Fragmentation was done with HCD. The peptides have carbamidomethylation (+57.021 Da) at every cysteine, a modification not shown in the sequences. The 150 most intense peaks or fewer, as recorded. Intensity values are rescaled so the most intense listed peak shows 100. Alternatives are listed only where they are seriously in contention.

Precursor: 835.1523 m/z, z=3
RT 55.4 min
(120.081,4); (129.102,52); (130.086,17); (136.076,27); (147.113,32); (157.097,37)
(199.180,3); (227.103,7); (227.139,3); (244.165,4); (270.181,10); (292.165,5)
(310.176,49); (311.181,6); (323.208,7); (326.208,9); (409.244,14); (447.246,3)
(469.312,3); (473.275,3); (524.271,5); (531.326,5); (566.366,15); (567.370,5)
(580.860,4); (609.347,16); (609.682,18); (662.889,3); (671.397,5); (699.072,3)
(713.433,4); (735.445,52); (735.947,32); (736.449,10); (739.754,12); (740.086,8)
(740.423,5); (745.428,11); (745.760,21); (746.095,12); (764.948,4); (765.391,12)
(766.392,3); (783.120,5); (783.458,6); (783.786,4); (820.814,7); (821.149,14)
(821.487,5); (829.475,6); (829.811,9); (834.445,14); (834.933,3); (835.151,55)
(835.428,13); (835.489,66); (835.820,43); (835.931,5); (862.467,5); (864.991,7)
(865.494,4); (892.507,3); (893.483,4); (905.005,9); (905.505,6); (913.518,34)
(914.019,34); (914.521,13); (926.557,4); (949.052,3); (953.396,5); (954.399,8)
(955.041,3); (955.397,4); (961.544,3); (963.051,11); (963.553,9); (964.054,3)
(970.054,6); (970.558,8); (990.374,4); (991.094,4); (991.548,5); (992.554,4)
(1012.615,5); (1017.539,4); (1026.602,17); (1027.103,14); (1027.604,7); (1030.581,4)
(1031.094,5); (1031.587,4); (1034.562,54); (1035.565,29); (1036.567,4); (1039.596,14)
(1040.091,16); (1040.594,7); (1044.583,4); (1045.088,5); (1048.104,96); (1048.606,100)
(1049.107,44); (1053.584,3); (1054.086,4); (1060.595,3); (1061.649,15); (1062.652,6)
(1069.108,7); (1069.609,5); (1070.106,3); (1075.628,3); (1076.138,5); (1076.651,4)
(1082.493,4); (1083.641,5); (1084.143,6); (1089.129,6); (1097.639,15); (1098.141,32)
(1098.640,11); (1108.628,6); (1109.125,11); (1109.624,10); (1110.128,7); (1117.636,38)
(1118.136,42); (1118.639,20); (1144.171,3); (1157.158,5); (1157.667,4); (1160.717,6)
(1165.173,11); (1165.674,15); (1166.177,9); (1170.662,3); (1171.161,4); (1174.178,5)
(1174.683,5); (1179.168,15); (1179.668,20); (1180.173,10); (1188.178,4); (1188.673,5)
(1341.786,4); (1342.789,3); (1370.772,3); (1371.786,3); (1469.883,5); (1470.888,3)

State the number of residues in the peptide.
The peptide has 21 residues.

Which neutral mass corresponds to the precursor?
The expression (m/z − 1.00728) × 3 evaluates to 2502.435 Da.

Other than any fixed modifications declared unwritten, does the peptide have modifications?
Yes. Modification list: carbamylation on the N-terminus.

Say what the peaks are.
b18^2+ isotope 1048.61, b18^2+ 1048.10, precursor^3+ isotope 835.49, precursor^3+ 835.15, b9 1034.56, a1 129.10, y12^2+ 735.45, y2 310.18, b18^2+ 2nd isotope 1049.11, precursor^3+ 2nd isotope 835.82, y19^2+ isotope 1118.14, y19^2+ 1117.64, b1 157.10, y1 147.11, y12^2+ isotope 735.95, b19^2+ isotope 1098.14, b9 isotope 1035.57, immonium Y 136.08, y19^3+ isotope 745.76, b20^2+ isotope 1179.67, y19^2+ 2nd isotope 1118.64, y1-17 130.09, b18-17^2+ isotope 1040.09, y20-18^2+ isotope 1165.67, b19^2+ 1097.64, b20^2+ 1179.17, b18-17^2+ 1039.60, y3 409.24, y19^3+ 2nd isotope 746.10, y19-17^2+ 1109.13, y19^3+ 745.43, y20-18^2+ 1165.17, b19^2+ 2nd isotope 1098.64, b2 270.18, b20^2+ 2nd isotope 1180.17, y19-17^2+ isotope 1109.62, y12^2+ 2nd isotope 736.45, y20-18^2+ 2nd isotope 1166.18, precursor-17^3+ isotope 829.81, y16^2+ isotope 970.56, y18^2+ 1069.11, b18-17^2+ 2nd isotope 1040.59, y19-17^2+ 2nd isotope 1110.13, y2 isotope 311.18, b19-17^2+ 1089.13, y20^3+ isotope 783.46, y19-18^2+ 1108.63, precursor-17^3+ 829.48, y16^2+ 970.05, y12 1469.88, y2-18 292.17, y20^2+ isotope 1174.68, y11^2+ 671.40, y7 862.47, y4 524.27, y18^2+ isotope 1069.61, y20^3+ 783.12, y20^2+ 1174.18, y11 1341.79, b20-17^2+ isotope 1171.16, b9-17 1017.54, y20^3+ 2nd isotope 783.79, b9 2nd isotope 1036.57, b16^2+ 926.56, b13^2+ 764.95, y11-17^2+ 662.89, b20-17^2+ 1170.66, y18-17^2+ 1060.60, y18^2+ 2nd isotope 1070.11, y11 isotope 1342.79, y12 isotope 1470.89, y16-17^2+ 961.54

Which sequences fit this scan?
[Carbamyl]-ILPPTRPTDKPLRLPLQDVYK, 99%